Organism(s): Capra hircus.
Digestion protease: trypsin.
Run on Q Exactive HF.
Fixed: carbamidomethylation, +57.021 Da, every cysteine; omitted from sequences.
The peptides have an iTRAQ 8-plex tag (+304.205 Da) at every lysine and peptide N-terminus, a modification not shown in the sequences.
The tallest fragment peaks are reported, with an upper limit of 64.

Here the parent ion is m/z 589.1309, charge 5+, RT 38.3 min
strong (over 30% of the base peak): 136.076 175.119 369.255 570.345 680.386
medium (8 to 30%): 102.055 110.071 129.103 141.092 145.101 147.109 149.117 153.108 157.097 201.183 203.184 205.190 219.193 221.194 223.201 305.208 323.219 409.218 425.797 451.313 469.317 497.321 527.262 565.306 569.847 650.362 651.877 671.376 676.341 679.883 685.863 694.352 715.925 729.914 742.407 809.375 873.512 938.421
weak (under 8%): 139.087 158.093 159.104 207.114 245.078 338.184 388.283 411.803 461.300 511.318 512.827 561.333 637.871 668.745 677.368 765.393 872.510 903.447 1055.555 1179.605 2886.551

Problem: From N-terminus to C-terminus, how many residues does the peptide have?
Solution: It contains 18 residues.

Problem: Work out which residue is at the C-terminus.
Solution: That is arginine (R).

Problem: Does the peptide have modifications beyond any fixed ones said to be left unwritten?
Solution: No, nothing to report.

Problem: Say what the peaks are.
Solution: 102.055 immonium E, 129.103 internal GV-CO, 136.076 immonium Y, 157.097 internal GV, 158.093 y(1)-NH3, 175.119 y(1), 245.078 internal ED, 338.184 y(2), 369.255 b(1)^2, 409.218 y(3), 425.797 b(2)^2, 469.317 b(3)^2, 512.827 b(4)^2, 561.333 b(5)-H2O^2, 565.306 y(5), 570.345 b(5)^2, 651.877 b(6)^2, 668.745 b(10)^3, 671.376 b(7)-H2O^2, 676.341 y(6)-H2O, 680.386 b(7)^2, 685.863 y(9)^2, 694.352 y(6), 729.914 b(8)^2, 742.407 y(10)^2, 809.375 y(7), 938.421 y(8)

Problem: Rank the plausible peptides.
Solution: {"KLSSDYGVLKEDEGVAYR": "99%"}